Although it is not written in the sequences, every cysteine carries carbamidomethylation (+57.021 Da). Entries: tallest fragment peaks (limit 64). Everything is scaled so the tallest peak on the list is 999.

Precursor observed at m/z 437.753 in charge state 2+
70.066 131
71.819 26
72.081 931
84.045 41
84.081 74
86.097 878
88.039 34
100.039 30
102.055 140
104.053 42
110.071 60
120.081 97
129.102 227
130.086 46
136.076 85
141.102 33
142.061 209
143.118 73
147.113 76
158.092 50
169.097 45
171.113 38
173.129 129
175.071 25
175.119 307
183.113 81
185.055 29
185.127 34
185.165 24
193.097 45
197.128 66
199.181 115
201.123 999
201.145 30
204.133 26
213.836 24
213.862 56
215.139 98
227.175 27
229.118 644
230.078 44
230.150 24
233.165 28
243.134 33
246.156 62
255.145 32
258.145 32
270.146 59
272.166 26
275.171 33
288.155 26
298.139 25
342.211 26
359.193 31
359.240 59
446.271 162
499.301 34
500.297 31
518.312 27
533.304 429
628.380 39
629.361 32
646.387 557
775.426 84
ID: VELSSLAR
Confidence in the match: secure, 99%
Modified residues: none | Formula: C37H67N11O13 | Calculated mass: 873.4920 Da | Bond coverage: 7 of 7 | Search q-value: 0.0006
Matched peaks: 72.081 is immonium V, 84.045 is immonium E-H2O, 86.097 is immonium L/I, 102.055 is immonium E, 158.092 is y1-NH3, 175.071 is int SS, 175.119 is y1, 185.127 is int LA, 201.123 is a2, 215.139 is int EL-CO, 229.118 is b2, 243.134 is int EL, 246.156 is y2, 270.146 is int LSS-H2O, 288.155 is int LSS, 342.211 is y3-NH3, 359.193 is int SSLA, 359.240 is y3, 446.271 is y4, 533.304 is y5, 628.380 is y6-H2O, 646.387 is y6, 775.426 is y7

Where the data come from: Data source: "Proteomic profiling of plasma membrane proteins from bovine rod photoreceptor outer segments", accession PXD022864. The study covers Bos taurus and Mus musculus. The proteins had been digested by trypsin. For these measurements the instrument was Q Exactive HF and fragmentation was done by HCD.